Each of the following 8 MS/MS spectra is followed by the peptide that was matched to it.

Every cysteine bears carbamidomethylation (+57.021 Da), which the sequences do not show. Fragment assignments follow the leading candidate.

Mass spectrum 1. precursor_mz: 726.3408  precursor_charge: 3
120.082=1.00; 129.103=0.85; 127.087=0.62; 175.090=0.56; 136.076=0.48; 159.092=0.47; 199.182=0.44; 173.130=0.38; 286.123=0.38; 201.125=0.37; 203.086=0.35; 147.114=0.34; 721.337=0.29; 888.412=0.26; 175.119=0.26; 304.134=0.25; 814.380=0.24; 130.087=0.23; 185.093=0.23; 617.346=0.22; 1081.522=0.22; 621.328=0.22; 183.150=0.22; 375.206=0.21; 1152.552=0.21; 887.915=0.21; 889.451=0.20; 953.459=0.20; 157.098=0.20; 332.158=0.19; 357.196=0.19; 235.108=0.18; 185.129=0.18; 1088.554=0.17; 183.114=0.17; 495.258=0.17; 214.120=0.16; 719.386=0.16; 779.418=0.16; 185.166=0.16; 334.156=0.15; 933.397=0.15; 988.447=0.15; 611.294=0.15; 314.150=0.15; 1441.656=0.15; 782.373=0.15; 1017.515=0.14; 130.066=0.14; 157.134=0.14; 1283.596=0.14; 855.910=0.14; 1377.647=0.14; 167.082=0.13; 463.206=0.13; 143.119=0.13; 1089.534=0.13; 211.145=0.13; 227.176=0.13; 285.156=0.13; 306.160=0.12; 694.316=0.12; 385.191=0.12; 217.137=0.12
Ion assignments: y1 +K 147.114 | y3 +PM 375.206 | y6 +TSR 719.386 | y8 +SM[Oxidation] 953.459 | y9 +Q 1081.522 | y10 +A 1152.552 | y11 +M 1283.596 | y13 +SA 1441.656 | y13²⁺ 721.337 | y14²⁺ +W 814.380 | y15²⁺ +F 887.915 | b2 +AM 203.086 | b3 +T 304.134 | y1-H2O 129.103 | y1-NH3 130.087 | y3-H2O 357.196 | y9-CH4SO 1017.515 | y10-CH4SO 1088.554 | y14-CH4SO²⁺ 782.373 | y15-CH4SO²⁺ 855.910 | b3-H2O 286.123 | b4-H2O 385.191 | a2 175.090 | immonium F 120.082 | immonium W 159.092 | y15²⁺+i 888.412
Possible peptides:
1) AMTVFWSAMAQSM[Oxidation]TSRPMK | very strong

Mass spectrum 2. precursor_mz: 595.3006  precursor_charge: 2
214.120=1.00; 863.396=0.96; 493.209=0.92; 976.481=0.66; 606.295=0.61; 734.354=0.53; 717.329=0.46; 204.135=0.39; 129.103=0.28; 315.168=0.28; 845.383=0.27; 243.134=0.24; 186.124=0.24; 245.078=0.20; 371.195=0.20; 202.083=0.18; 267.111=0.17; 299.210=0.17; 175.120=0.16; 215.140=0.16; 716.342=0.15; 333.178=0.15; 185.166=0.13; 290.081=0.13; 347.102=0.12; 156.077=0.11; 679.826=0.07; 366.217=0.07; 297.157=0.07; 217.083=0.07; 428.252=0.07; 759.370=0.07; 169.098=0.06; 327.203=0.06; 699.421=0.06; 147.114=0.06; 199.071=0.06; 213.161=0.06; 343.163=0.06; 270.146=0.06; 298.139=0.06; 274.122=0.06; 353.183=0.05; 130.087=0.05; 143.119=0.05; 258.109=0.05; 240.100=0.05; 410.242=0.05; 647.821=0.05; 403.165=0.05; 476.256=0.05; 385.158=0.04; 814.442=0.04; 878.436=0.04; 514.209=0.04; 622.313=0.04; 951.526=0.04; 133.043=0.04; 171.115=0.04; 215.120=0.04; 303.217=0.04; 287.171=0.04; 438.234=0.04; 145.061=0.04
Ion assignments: y1 +K 147.114 | y2 +G 204.135 | y3 +E 333.178 | y4 +C 493.209 | y5 +I 606.295 | y6 +Q 734.354 | y7 +E 863.396 | y8 +L 976.481 | b3 +GGV 214.120 | b4 +L 327.203 | y1-H2O 129.103 | y1-NH3 130.087 | y3-H2O 315.168 | y6-H2O 716.342 | y6-NH3 717.329 | y7-H2O 845.383 | b5-H2O 438.234 | a3 186.124 | a4 299.210 | int(VL-CO) 185.166 | int(VL) 213.161 | int(LE-CO) 215.140 | int(EQ-H2O) 240.100 | int(LE) 243.134 | int(EQ) 258.109 | int(IC) 274.122 | int(CE) 290.081 | int(CEG) 347.102 | int(LEQ-H2O) 353.183 | int(LEQ) 371.195 | int(ICE-H2O) 385.158 | int(ICE) 403.165 | immonium C(cam) 133.043
Possible peptides:
1) GGVLEQICEGK | very strong

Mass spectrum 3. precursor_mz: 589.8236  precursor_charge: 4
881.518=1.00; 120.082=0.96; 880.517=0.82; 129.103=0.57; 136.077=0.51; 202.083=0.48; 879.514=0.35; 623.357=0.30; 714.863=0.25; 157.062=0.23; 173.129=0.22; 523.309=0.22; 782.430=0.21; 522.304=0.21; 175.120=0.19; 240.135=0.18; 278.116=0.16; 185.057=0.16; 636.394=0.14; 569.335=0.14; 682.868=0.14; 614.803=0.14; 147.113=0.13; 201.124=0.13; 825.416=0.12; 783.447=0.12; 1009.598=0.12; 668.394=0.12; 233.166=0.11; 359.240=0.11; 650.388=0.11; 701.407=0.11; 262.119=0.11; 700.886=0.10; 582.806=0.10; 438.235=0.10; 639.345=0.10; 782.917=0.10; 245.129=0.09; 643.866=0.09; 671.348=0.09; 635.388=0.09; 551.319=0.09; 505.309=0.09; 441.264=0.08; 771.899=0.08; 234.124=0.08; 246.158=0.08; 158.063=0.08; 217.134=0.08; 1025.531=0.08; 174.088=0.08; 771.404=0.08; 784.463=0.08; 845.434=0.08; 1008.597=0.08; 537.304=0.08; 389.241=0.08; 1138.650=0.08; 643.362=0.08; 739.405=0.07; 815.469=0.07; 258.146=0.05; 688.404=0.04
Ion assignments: y1 +K 147.113 | y3 +LE 389.241 | y5 +PH 623.357 | y10²⁺ 614.803 | y11²⁺ +L 671.348 | y12²⁺ +S 714.863 | y13²⁺ +L 771.404 | b6 569.335 | b7 +V 668.394 | b8 +F 815.469 | y1-H2O 129.103 | y2-H2O 258.146 | y10-CH4SO²⁺ 582.806 | y11-CH4SO²⁺ 639.345 | y12-CH4SO²⁺ 682.868 | y13-CH4SO²⁺ 739.405 | b6-H2O 551.319 | b7-H2O 650.388 | immonium F 120.082 | y13²⁺+i 771.899
Possible peptides:
1) LPLSGTVFLSLNDM[Oxidation]TKPHLEK | strong

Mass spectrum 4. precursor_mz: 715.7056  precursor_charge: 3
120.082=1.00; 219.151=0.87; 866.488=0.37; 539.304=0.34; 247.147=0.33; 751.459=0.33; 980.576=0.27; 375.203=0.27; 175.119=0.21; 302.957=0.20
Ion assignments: y1 +R 175.119 | y4 +NHI 539.304 | y6 +LV 751.459 | y7 +D 866.488 | b2 +FV 247.147 | b3 +Q 375.203 | a2 219.151 | immonium F 120.082
Possible peptides:
1) FVQVEGGFACALDLVNHIR | strong

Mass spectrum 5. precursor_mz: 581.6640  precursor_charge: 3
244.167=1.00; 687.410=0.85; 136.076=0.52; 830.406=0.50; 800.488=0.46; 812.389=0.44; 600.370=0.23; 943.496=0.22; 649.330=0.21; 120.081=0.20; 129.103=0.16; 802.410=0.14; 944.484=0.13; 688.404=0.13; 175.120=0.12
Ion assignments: y2 +PK 244.167 | y6 600.370 | y7 +S 687.410 | y8 +L 800.488 | b7 830.406 | b8 +L 943.496 | y1-H2O 129.103 | b6-H2O 649.330 | b7-H2O 812.389 | a7 802.410 | immonium Y 136.076
Possible peptides:
1) THLDLSYLLSSVGLPK | strong

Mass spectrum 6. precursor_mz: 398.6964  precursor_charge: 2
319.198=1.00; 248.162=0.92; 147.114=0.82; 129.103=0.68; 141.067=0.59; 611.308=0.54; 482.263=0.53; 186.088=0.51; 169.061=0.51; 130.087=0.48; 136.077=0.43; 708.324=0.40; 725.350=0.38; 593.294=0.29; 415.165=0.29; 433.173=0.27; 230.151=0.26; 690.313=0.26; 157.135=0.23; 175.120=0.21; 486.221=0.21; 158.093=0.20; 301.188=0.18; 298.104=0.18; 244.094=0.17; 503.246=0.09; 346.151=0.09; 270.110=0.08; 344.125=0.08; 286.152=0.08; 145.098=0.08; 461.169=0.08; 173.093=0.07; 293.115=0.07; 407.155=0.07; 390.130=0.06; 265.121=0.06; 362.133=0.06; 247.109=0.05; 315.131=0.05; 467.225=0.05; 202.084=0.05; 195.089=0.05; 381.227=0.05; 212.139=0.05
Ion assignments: y1 +K 147.114 | y2 +T 248.162 | y3 +A 319.198 | y4 +Y 482.263 | y5 +E 611.308 | y6 +N 725.350 | b2 +AN 186.088 | b3 +E 315.131 | y1-H2O 129.103 | y1-NH3 130.087 | y2-H2O 230.151 | y3-H2O 301.188 | y5-H2O 593.294 | y6-NH3 708.324 | b2-NH3 169.061 | b3-NH3 298.104 | b4-NH3 461.169 | a2 158.093 | int(AT-CO) 145.098 | int(AT) 173.093 | int(NE) 244.094 | int(EY-CO) 265.121 | int(EY) 293.115 | int(NEY) 407.155 | immonium Y 136.077
Possible peptides:
1) ANEYATK | very strong

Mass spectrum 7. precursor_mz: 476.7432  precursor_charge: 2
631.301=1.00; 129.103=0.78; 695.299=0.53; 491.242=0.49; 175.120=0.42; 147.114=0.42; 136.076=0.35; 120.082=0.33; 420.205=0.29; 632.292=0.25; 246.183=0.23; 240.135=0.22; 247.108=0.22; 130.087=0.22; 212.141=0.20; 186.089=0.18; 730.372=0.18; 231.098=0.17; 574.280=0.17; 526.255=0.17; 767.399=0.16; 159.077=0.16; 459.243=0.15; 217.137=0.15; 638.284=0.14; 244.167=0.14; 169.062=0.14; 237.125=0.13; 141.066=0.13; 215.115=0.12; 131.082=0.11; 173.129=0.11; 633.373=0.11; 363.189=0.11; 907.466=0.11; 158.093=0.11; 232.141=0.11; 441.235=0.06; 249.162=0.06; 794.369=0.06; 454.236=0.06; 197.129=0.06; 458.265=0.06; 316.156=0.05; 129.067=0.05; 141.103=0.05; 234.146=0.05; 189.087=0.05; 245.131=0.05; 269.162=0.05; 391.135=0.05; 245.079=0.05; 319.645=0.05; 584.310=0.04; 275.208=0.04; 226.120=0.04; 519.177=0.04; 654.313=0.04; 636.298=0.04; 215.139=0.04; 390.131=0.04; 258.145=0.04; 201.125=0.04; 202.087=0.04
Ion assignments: y1 +K 147.114 | y3 +SE 363.189 | y4 +Y 526.255 | y5 +Q 654.313 | y6 +I 767.399 | b2 +GQ 186.089 | y1-H2O 129.103 | y1-NH3 130.087 | y2-H2O 258.145 | y5-H2O 636.298 | b2-NH3 169.062 | a2 158.093 | immonium Y 136.076
Possible peptides:
1) GQIQYSEK | very strong

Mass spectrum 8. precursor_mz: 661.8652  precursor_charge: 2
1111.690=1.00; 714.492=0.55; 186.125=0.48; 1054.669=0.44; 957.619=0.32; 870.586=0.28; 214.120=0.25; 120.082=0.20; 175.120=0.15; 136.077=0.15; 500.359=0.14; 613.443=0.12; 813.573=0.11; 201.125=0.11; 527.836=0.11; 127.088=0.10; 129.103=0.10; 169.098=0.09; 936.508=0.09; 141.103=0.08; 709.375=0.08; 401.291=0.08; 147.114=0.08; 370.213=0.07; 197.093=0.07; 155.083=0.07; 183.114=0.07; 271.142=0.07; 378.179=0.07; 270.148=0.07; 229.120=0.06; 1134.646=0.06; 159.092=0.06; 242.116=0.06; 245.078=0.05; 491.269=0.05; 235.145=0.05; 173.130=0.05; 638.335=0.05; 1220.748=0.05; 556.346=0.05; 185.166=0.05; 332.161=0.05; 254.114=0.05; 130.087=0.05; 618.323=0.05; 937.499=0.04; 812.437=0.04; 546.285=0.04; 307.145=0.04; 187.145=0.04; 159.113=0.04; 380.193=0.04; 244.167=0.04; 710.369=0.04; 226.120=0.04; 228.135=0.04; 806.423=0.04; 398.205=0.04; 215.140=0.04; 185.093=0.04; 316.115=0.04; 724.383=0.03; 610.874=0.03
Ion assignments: y1 +K 147.114 | y2 +C 307.145 | y3 +A 378.179 | y4 +I 491.269 | y5 +F 638.335 | y6 +A 709.375 | y8 +NL 936.508 | b2 +LS 201.125 | y1-H2O 129.103 | y1-NH3 130.087 | b2-H2O 183.114 | b3-H2O 270.148 | a2 173.130 | immonium F 120.082
Possible peptides:
1) LSSVNLAFIACK | strong

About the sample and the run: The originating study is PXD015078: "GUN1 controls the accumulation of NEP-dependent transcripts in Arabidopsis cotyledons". In terms of species, the sample is from Arabidopsis thaliana. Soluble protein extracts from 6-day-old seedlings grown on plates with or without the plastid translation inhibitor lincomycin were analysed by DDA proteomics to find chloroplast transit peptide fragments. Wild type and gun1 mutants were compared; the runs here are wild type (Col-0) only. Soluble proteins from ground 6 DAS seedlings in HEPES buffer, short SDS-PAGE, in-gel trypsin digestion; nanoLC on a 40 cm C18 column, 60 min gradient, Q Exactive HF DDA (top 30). The proteins underwent trypsin digestion.